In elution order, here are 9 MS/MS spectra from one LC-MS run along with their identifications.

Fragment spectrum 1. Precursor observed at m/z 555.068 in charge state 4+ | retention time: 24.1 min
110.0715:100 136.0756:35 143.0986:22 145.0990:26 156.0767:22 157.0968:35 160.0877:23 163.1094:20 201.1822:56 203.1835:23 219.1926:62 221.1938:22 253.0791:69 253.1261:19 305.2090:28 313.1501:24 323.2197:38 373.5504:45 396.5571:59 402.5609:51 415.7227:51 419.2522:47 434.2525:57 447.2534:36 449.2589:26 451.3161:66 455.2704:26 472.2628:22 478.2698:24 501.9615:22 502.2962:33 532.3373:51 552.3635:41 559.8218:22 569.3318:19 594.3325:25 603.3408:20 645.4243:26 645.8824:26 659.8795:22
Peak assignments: 110.0715 -> imm(H) | 451.3161 -> y(1) | 434.2525 -> b(1) | 402.5609 -> b(5)+++ | 373.5504 -> b(4)+++ | 552.3635 -> y(2) | 136.0756 -> imm(Y) | 305.2090 -> whole tag | 594.3325 -> b(5)-H2O++ | 659.8795 -> b(6)++ | 559.8218 -> b(4)++ | 603.3408 -> b(5)++
Likeliest peptide: [+304.2054]-EHK[+304.2054]DSLPSYTK[+304.2054]
Probability correct: 99%
PTMs: an iTRAQ 8-plex tag on the N-terminus, an iTRAQ 8-plex tag on K3 and an iTRAQ 8-plex tag on K11; Cleavages seen: 6 of 10; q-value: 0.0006

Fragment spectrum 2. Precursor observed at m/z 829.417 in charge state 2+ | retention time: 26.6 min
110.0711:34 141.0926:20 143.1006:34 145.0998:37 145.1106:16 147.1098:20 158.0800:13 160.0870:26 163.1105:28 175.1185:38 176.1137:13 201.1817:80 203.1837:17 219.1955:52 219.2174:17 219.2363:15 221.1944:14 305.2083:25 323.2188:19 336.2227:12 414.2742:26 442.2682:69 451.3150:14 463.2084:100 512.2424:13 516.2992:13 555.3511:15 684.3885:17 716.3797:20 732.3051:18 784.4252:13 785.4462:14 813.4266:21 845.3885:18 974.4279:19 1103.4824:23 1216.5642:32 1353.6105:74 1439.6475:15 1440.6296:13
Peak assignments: 463.2084 -> y(3) | 442.2682 -> b(1) | 175.1185 -> y(1) | 110.0711 -> imm(H) | 1216.5642 -> y(10) | 414.2742 -> a(1) | 305.2083 -> whole tag | 1103.4824 -> y(9) | 813.4266 -> b(4) | 974.4279 -> y(8) | 732.3051 -> y(6) | 845.3885 -> y(7) | 684.3885 -> b(3) | 555.3511 -> b(2) | 785.4462 -> a(4)
Likeliest peptide: [+304.2054]-HLEELGPDQC[+57.0215]R
Probability correct: 99%
PTMs: an iTRAQ 8-plex tag on the N-terminus and carbamidomethylation on C10; Cleavages seen: 7 of 10; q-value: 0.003

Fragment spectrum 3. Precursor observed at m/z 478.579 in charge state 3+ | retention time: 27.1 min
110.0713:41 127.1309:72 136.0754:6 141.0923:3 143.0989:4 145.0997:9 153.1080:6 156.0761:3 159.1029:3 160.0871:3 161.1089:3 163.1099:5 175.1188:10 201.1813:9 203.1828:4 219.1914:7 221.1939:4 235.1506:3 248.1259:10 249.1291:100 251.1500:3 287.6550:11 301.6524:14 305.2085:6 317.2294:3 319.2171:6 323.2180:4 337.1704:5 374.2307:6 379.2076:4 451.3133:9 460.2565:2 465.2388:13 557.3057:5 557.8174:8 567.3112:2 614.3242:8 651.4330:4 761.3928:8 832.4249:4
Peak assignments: 110.0713 -> imm(H) | 301.6524 -> b(2)++ | 465.2388 -> b(1) | 175.1188 -> y(1) | 761.3928 -> y(7) | 614.3242 -> y(6) | 337.1704 -> b(3)++ | 557.3057 -> y(5) | 832.4249 -> y(8) | 460.2565 -> y(4)
Likeliest peptide: [+304.2054]-C[+57.0215]HAFGPGLDR
Probability correct: 99%
PTMs: an iTRAQ 8-plex tag on the N-terminus and carbamidomethylation on C1; Cleavages seen: 7 of 9; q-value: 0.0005

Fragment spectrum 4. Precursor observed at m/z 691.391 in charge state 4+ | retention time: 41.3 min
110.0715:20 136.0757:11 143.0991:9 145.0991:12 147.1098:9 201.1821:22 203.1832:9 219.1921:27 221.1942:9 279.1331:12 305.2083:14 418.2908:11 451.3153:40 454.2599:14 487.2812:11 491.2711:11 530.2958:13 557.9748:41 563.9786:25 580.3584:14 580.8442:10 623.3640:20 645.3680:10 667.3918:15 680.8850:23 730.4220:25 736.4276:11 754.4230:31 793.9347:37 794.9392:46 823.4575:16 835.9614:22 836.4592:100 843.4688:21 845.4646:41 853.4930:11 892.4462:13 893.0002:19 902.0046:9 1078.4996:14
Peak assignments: 451.3153 -> y(1) | 793.9347 -> b(8)++ | 843.4688 -> b(9)++ | 623.3640 -> y(3) | 136.0757 -> imm(Y) | 736.4276 -> b(7)++
Likeliest peptide: [+304.2054]-K[+304.2054]YQSQVEDVPIMIGDK[+304.2054]
Probability correct: 90%
PTMs: an iTRAQ 8-plex tag on the N-terminus, an iTRAQ 8-plex tag on K1 and an iTRAQ 8-plex tag on K16; Cleavages seen: 5 of 15; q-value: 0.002

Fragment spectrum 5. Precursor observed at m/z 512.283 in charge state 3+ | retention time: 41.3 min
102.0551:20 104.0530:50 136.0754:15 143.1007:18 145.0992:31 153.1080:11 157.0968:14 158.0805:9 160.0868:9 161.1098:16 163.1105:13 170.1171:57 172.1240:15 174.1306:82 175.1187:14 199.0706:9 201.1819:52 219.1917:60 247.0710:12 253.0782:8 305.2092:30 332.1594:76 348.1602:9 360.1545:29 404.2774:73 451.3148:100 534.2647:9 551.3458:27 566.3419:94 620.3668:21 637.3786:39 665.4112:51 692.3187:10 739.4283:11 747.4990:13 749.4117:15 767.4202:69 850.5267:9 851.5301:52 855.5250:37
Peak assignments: 451.3148 -> y(1) | 566.3419 -> y(2) | 404.2774 -> b(1) | 767.4202 -> b(4) | 104.0530 -> imm(M) | 637.3786 -> y(3) | 305.2092 -> whole tag | 551.3458 -> b(2) | 620.3668 -> b(3)-H2O | 102.0551 -> imm(E) | 749.4117 -> b(4)-H2O | 739.4283 -> a(4)
Likeliest peptide: [+304.2054]-VFSEMADK[+304.2054]
Probability correct: 99%
PTMs: an iTRAQ 8-plex tag on the N-terminus and an iTRAQ 8-plex tag on K8; Cleavages seen: 6 of 7; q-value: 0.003

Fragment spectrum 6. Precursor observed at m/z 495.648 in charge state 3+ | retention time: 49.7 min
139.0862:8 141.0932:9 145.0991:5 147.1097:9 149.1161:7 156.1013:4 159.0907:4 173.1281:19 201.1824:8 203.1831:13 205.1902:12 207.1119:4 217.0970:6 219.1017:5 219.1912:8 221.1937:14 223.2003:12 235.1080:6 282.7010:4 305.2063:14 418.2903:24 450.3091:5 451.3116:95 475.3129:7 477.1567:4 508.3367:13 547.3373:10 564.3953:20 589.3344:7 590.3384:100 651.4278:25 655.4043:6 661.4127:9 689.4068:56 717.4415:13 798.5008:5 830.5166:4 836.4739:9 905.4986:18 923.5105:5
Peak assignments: 451.3116 -> y(1) | 418.2903 -> b(1) | 508.3367 -> y(2) | 717.4415 -> b(4) | 547.3373 -> b(2) | 655.4043 -> y(3) | 830.5166 -> b(5)
Likeliest peptide: [+304.2054]-IEIGLFGK[+304.2054]
Probability correct: 99%
PTMs: an iTRAQ 8-plex tag on the N-terminus and an iTRAQ 8-plex tag on K8; Cleavages seen: 6 of 7; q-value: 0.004

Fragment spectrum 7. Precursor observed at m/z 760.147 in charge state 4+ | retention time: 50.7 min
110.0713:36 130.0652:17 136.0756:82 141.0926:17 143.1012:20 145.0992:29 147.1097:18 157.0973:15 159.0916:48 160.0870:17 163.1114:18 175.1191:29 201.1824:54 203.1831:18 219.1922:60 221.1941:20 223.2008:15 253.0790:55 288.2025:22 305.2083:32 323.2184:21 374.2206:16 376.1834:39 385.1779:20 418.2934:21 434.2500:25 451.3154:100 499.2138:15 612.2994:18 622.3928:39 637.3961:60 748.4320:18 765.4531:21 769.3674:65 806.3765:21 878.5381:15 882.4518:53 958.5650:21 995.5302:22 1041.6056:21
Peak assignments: 451.3154 -> y(1) | 136.0756 -> imm(Y) | 769.3674 -> b(4) | 637.3961 -> y(2) | 882.4518 -> b(5) | 159.0916 -> imm(W) | 434.2500 -> b(1) | 995.5302 -> b(6) | 765.4531 -> y(3) | 1041.6056 -> y(5) | 612.2994 -> internal PSAENI | 748.4320 -> y(3)-NH3 | 499.2138 -> internal PSAEN | 878.5381 -> y(4)
Likeliest peptide: [+304.2054]-ESTM[+15.9949]ILSSTDPSAENIYLQWK[+304.2054]
Probability correct: 90%
PTMs: an iTRAQ 8-plex tag on the N-terminus, oxidation on M4 and an iTRAQ 8-plex tag on K21; Cleavages seen: 9 of 20; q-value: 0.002

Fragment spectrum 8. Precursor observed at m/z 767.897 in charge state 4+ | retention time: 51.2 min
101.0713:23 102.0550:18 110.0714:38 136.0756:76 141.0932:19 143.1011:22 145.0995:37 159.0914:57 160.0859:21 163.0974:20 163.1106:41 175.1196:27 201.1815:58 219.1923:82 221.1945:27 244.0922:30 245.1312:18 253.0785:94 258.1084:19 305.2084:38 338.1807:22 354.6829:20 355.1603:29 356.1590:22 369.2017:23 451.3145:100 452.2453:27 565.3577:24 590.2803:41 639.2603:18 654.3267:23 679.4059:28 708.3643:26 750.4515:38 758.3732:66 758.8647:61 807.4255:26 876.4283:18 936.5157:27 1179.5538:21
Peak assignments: 451.3145 -> y(1) | 305.2084 -> whole tag | 679.4059 -> y(3) | 452.2453 -> b(1) | 936.5157 -> y(14)-H2O++ | 708.3643 -> b(3) | 807.4255 -> b(4) | 565.3577 -> y(2) | 101.0713 -> imm(Q) | 1179.5538 -> b(7) | 102.0550 -> imm(E)
Likeliest peptide: [+304.2054]-M[+15.9949]QQVENELDQVQEQLSVANNK[+304.2054]
Probability correct: 90%
PTMs: an iTRAQ 8-plex tag on the N-terminus, oxidation on M1 and an iTRAQ 8-plex tag on K21; Cleavages seen: 7 of 20; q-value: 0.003

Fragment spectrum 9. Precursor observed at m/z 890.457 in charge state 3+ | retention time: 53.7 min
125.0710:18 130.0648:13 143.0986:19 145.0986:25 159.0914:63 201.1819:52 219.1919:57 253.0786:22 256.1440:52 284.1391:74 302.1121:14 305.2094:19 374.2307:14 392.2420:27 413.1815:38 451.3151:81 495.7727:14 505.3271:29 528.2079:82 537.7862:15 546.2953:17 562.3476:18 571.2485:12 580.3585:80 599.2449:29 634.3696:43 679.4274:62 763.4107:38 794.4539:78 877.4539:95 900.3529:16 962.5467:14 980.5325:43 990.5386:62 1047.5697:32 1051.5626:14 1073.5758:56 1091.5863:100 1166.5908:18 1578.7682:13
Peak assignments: 1091.5863 -> b(7) | 877.4539 -> b(5) | 528.2079 -> internal PWED | 451.3151 -> y(1) | 580.3585 -> y(2) | 794.4539 -> y(4) | 284.1391 -> internal PW | 159.0914 -> imm(W) | 679.4274 -> y(3) | 990.5386 -> b(6) | 1073.5758 -> b(7)-H2O | 256.1440 -> internal PW-CO | 634.3696 -> b(3) | 980.5325 -> y(5) | 763.4107 -> b(4) | 413.1815 -> internal PWE | 599.2449 -> internal PWEDA | 505.3271 -> b(2) | 392.2420 -> b(1) | 305.2094 -> whole tag | 1166.5908 -> y(7) | 562.3476 -> y(2)-H2O | 962.5467 -> a(6) | 302.1121 -> internal WD | 1051.5626 -> y(6) | 1578.7682 -> y(10)
Likeliest peptide: [+304.2054]-SIEENLTPWEDAWDVEK[+304.2054]
Probability correct: 99%
PTMs: an iTRAQ 8-plex tag on the N-terminus and an iTRAQ 8-plex tag on K17; Cleavages seen: 14 of 16; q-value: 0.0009

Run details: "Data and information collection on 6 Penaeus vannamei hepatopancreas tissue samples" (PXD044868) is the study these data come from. Taxon: Penaeus vannamei. Experimental condition: material: hepatopancreas; treatment: white spot syndrome virus infection; time: 12 h post infection. The proteins were cleaved with trypsin. Recorded on Q Exactive HF.